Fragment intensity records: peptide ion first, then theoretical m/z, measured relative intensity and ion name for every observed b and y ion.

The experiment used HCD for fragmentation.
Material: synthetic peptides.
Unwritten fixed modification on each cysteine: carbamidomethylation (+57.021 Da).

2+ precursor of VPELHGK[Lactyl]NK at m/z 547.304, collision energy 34
147.113 (52) y1
197.128 (68) b2
261.156 (55) y2
326.171 (69) b3
328.180 (43) y5^2
384.722 (68) y6^2
439.255 (30) b4
449.243 (48) y7^2
461.272 (25) y3
497.769 (1000) y8^2
518.293 (219) y4
576.314 (23) b5
655.352 (253) y5
768.436 (170) y6
833.452 (13) b7
897.479 (160) y7
994.532 (119) y8

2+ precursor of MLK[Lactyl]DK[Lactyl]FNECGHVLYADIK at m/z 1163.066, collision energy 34
147.113 (490) y1
245.132 (178) b2
260.197 (1000) y2
375.224 (240) y3
445.248 (458) b3
446.261 (693) y4
560.275 (634) b4
609.324 (375) y5
722.408 (524) y6
821.477 (238) y7

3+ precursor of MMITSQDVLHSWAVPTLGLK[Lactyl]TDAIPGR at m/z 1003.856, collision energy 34
175.119 (190) y1
232.140 (31) y2
263.088 (296) b2
329.193 (1000) y3
376.172 (60) b3
442.277 (120) y4
465.256 (15) y8^2
477.220 (42) b4
513.314 (399) y5
564.252 (4) b5
628.341 (118) y6
692.311 (7) b6
705.901 (37) y13^2
729.389 (273) y7
750.852 (15) b13^2
807.338 (35) b7
906.406 (31) b8
929.505 (246) y8
1019.490 (34) b9
1042.589 (90) y9
1099.611 (430) y10
1156.549 (76) b10
1212.695 (113) y11
1243.581 (95) b11
1313.742 (72) y12
1410.795 (566) y13
1429.660 (39) b12
1500.697 (157) b13
1509.864 (33) y14
1580.901 (30) y15
1599.766 (144) b14
1766.980 (13) y16
1854.012 (19) y17

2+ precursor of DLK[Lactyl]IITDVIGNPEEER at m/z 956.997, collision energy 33
175.119 (767) y1
229.118 (156) b2
304.162 (351) y2
429.234 (1000) b3
542.318 (188) b4
659.299 (219) y5
830.364 (439) y7
943.448 (269) y8
1042.516 (260) y9
1157.543 (180) y10
1258.591 (408) y11
1371.675 (270) y12
1484.759 (187) y13

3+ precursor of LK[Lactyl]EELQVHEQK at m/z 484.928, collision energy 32
147.113 (1000) y1
222.129 (28) b3^2
271.140 (93) y4^2
275.171 (290) y2
314.207 (333) b2
343.192 (8) b5^2
384.704 (84) y6^2
404.214 (75) y3
407.221 (10) b6^2
441.246 (297) y7^2
443.250 (107) b3
505.767 (65) y8^2
525.285 (126) b8^2
541.273 (463) y4
570.288 (326) y9^2
572.293 (315) b4
589.806 (75) b9^2
640.341 (378) y5
670.346 (542) y10^2
685.377 (40) b5
768.400 (144) y6
813.435 (25) b6
881.484 (32) y7
1010.527 (100) y8
1139.569 (34) y9

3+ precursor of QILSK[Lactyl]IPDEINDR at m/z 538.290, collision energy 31
175.119 (610) y1
242.150 (202) b2
259.140 (47) y4^2
290.146 (28) y2
321.695 (31) b5^2
355.234 (221) b3
381.175 (35) y6^2
404.189 (148) y3
429.701 (595) y7^2
442.266 (276) b4
486.243 (80) y8^2
517.273 (469) y4
605.340 (20) b10^2
642.382 (93) b5
646.315 (460) y5
755.466 (68) b6
761.342 (443) y6
858.395 (1000) y7

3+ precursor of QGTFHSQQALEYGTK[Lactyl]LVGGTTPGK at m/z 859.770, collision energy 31
147.113 (195) y1
186.087 (38) b2
204.134 (141) y2
287.135 (53) b3
301.187 (1000) y3
309.166 (9) y7^2
393.680 (30) b7^2
402.235 (136) y4
434.203 (5) b4
457.709 (84) b8^2
493.228 (252) b9^2
515.301 (9) y10^2
549.770 (31) b10^2
560.304 (154) y6
565.824 (7) y11^2
571.262 (44) b5
614.291 (109) b11^2
617.325 (498) y7
658.294 (31) b6
675.867 (7) y13^2
716.394 (367) y8
786.353 (47) b7
829.478 (283) y9
874.916 (3) b15^2
985.449 (41) b9
1009.503 (11) b18^2
1029.594 (70) y10
1098.533 (96) b10
1130.642 (66) y11
1187.587 (16) b22^2
1187.663 (150) y12
1196.611 (2) y22^2
1227.575 (104) b11
1350.726 (109) y13
1390.639 (38) b12
1447.660 (8) b13
1479.769 (37) y14
1548.708 (33) b14
1663.890 (4) y16

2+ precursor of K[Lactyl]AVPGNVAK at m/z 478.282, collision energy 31
147.113 (257) y1
216.134 (43) y4^2
218.150 (117) y2
272.160 (572) b2
293.171 (36) y6^2
317.218 (21) y3
320.177 (7) b6^2
342.706 (26) y7^2
371.229 (612) b3
405.229 (5) b8^2
431.261 (22) y4
488.283 (37) y5
525.303 (9) b5
585.336 (1000) y6
639.346 (43) b6
684.404 (331) y7
755.441 (154) y8
809.452 (13) b8

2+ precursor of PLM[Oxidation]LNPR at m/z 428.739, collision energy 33
175.119 (197) y1
211.144 (575) b2
272.172 (346) y2
323.671 (35) y5^2
358.180 (271) b3
380.213 (77) y6^2
386.215 (237) y3
471.264 (13) b4
499.299 (939) y4
585.307 (24) b5
646.334 (1000) y5
759.418 (708) y6

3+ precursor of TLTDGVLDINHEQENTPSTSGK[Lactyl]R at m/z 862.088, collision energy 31
175.119 (1000) y1
215.139 (500) b2
310.672 (20) y5^2
316.187 (183) b3
375.235 (34) y2
402.714 (72) y7^2
432.257 (68) y3
453.238 (18) y8^2
488.235 (74) b5
519.289 (10) y4
587.304 (133) b6
620.336 (82) y5
707.368 (64) y6
783.376 (42) b14^2
804.421 (469) y7
828.882 (20) y14^2
840.397 (65) b15^2
885.424 (110) y15^2
905.469 (33) y8
942.938 (84) y16^2
982.963 (83) b18^2
999.480 (287) y17^2
1019.512 (107) y9
1042.542 (28) b10
1049.014 (47) y18^2
1077.525 (288) y19^2
1135.038 (89) y20^2
1148.554 (44) y10
1185.562 (281) y21^2
1205.572 (35) b22^2
1276.613 (32) y11
1405.655 (15) y12
1542.714 (12) y13
1656.757 (16) y14
1780.835 (26) b16

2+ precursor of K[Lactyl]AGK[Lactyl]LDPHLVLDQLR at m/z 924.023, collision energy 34
175.119 (142) y1
272.160 (117) b2
288.203 (30) y2
329.182 (171) b3
416.262 (201) y3
497.296 (35) y8^2
529.298 (135) b4
531.289 (62) y4
545.822 (83) y9^2
642.382 (43) b5
644.373 (128) y5
659.878 (12) y11^2
743.441 (177) y6
757.409 (97) b6
759.936 (20) y12^2
788.446 (70) y13^2
823.965 (44) y14^2
856.525 (144) y7
991.521 (40) b8
993.584 (49) y8
1090.637 (1000) y9
1104.605 (44) b9
1203.673 (39) b10
1205.664 (193) y10
1316.757 (15) b11
1318.748 (159) y11
1431.784 (32) b12
1518.864 (12) y12
1575.885 (66) y13
1646.922 (16) y14